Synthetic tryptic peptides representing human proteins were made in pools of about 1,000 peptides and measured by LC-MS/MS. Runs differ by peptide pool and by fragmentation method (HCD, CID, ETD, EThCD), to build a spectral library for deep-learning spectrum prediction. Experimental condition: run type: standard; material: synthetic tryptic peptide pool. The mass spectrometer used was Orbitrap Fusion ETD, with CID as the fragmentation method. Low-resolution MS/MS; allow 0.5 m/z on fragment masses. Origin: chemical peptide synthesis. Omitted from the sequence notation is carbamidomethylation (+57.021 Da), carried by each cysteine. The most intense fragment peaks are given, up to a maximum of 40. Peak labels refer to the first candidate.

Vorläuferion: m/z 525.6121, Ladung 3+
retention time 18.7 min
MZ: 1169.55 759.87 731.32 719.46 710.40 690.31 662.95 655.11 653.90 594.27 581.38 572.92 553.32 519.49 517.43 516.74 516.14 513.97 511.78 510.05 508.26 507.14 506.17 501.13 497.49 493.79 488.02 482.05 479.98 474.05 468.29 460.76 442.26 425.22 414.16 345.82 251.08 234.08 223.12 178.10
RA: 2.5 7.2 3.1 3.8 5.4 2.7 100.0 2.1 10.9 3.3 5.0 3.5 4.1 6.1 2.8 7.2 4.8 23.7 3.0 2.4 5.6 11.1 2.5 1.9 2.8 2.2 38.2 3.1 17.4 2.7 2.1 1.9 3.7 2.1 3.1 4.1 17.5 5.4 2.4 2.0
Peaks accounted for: 425.22: y3 | 553.32: y4 | 690.31: y5 | 345.82: y5++ | 517.43: y8++ | 581.38: y9++ | 662.95: y10++ | 731.32: y11++ | 488.02: y11+++ | 251.08: b2 | 414.16: b3 | 511.78: b8++ | 710.40: b11++ | 223.12: a2 | 653.90: b10++ or y10-H2O++
Rank 1: LHYQLTEHQRIH
Assignment confidence: 99%
Mods: none | Chemical formula: C70H107N23O19 | Calculated monoisotopic mass: 1573.8114 Da | Observed mass: 1573.814 Da | Specificity: one end was not made by the enzyme | Residues whose order the peaks leave open: L5-E7, R10-I11